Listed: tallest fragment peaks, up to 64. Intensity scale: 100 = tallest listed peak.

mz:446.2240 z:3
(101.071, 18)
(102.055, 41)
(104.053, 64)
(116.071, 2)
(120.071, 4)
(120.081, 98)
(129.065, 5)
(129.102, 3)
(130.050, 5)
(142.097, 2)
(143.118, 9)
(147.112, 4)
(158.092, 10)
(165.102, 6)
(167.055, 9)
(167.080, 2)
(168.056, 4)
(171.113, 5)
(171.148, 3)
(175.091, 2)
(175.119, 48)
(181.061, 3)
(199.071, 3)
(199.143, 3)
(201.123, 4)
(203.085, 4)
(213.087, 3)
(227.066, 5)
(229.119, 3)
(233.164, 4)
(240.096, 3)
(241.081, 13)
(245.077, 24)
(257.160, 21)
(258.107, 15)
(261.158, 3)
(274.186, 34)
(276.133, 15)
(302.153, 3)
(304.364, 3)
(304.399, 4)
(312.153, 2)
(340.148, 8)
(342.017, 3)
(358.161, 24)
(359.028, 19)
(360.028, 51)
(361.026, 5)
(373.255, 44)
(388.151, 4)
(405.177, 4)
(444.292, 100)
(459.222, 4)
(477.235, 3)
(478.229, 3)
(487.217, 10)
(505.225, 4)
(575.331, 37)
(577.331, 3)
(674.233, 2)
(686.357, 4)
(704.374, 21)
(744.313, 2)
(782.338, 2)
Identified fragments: 175.12 (y1 +R), 274.19 (y2 +V), 373.26 (y3 +V), 444.29 (y4 +A), 575.33 (y5 +M), 704.37 (y6 +E), 245.08 (b2 +ED), 358.16 (b3 +L), 505.23 (b4 +F), 158.09 (y1-NH3), 257.16 (y2-NH3), 686.36 (y6-H2O), 227.07 (b2-H2O), 340.15 (b3-H2O), 487.22 (b4-H2O), 744.31 (b6-H2O), 102.06 (a1), 477.24 (a4), 143.12 (AV-CO internal), 171.11 (AV internal), 171.15 (VV-CO internal), 175.09 (MA-CO internal), 199.14 (VV internal), 201.12 (DL-CO internal), 203.09 (MA internal), 229.12 (DL internal), 233.16 (LF-CO internal), 240.10 (QE-H2O internal), 258.11 (QE internal), 261.16 (LF internal), 276.13 (FQ internal), 302.15 (MAV internal), 405.18 (FQE internal), 101.07 (Imm-Q), 104.05 (Imm-M), 120.08 (Imm-F)
Putative peptide: EDLFQEMAVVR (secure)
Modified residues: none
Molecular formula: C58H93N15O19S
Mass error: +0.7 ppm
Backbone bonds with an ion: 9 of 10
Protein match: Protein TIC 20 (PCOR1329_LOCUS38722, A0ABN9TFQ4)
Protein positions: 569-579
Precursor neutral mass: 1335.650 Da
Order not shown by the fragments: E1-D2

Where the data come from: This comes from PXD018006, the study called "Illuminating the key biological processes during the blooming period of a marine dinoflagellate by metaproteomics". Sample: Prorocentrum donghaiense. Conditions of this sample: material: cells (field phytoplankton); setting: coastal sea, dinoflagellate bloom area; extract: tryptic peptides, high-pH reversed-phase fraction. Protein digestion was performed with trypsin. Spectra were acquired by HCD fragmentation; the instrument was Q Exactive HF.